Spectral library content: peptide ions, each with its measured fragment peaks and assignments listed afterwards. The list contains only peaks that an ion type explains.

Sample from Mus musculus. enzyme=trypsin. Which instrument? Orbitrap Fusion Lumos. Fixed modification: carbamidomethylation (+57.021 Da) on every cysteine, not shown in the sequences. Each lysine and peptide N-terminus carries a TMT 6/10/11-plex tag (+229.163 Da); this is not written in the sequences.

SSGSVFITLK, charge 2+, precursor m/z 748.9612
120.08 19 imm. F
230.17 100 whole tag
289.21 7 a1
317.20 13 b1
376.28 43 y1
404.23 6 b2
461.26 6 b3
489.36 13 y2
520.29 9 a4
548.29 29 b4
590.41 22 y3
619.36 14 a5
629.35 5 b5-H2O
647.36 34 b5
703.49 10 y4
766.43 10 a6
794.43 42 b6
850.56 10 y5
907.51 15 b7
990.55 6 b8-H2O
1008.56 10 b8
Assignment confidence: very strong, 99%

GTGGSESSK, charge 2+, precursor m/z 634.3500
230.17 100 whole tag
287.19 5 b1
360.24 5 a2
376.28 24 y1
388.24 9 b2
463.31 7 y2
550.34 15 y3
589.31 5 b5
690.36 5 a6
718.36 10 b6
766.41 4 y5
880.46 5 y7
892.42 5 b8
981.51 5 y8
Assignment confidence: very strong, 99%

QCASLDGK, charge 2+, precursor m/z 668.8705
230.17 100 whole tag
330.23 19 a1
358.23 29 b1
376.28 19 y1
433.30 62 y2
518.26 19 b2
548.33 14 y3
561.30 7 a3
589.30 11 b3
648.33 6 a4
661.41 6 y4
676.33 15 b4
748.44 13 y5
761.42 5 a5
789.41 6 b5
819.48 9 y6
904.44 37 b6
979.51 10 y7
Assignment confidence: very strong, 99%

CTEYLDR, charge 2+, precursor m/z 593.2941
136.08 32 imm. Y
158.09 19 y1-NH3
175.12 100 y1
230.17 45 whole tag
273.12 11 y2-NH3
362.21 8 a1
386.20 5 y3-NH3
390.20 9 b1
491.25 6 b2
566.29 14 y4
620.29 45 b3
755.36 8 a4
783.36 29 b4
796.39 7 y6
896.44 5 b5
1011.47 8 b6
Assignment confidence: very strong, 99%